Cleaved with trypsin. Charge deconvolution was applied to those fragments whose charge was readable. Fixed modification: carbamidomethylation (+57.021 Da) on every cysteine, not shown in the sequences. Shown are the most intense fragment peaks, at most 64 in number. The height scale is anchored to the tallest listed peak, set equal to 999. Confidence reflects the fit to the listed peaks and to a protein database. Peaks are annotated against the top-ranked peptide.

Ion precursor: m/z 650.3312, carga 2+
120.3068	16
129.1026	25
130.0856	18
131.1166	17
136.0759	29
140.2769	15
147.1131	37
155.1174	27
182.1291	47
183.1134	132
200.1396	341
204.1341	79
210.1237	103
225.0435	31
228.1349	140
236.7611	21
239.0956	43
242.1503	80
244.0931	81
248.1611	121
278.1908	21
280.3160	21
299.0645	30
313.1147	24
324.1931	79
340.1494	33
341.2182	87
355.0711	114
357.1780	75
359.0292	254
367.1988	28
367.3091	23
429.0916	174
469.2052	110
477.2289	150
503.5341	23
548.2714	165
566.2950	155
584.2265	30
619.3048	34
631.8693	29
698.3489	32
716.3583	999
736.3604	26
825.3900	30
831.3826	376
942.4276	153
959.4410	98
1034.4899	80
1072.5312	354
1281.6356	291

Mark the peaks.
y1 +K	147.1131
y2 +T	248.1611
y5 +GGD	477.2289
y6 +A	548.2714
y7 +A	619.3048
y8 +P	716.3583
y9 +D	831.3826
y10 +Q	959.4410
y11 +L	1072.5312
b2 +QV	228.1349
b3 +L	341.2182
y1-H2O	129.1026
y1-NH3	130.0856
y8-H2O	698.3489
y10-NH3	942.4276
b2-H2O	210.1237
b3-NH3	324.1931
b5-H2O	566.2950
b11-H2O	1034.4899
a2	200.1396
int LQ	242.1503
int QD	244.0931
int LQD	357.1780
int PAAGGD	469.2052

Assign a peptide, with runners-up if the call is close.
{"QVLQDPAAGGDTK": "99%"}

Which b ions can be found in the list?
b2 and b3.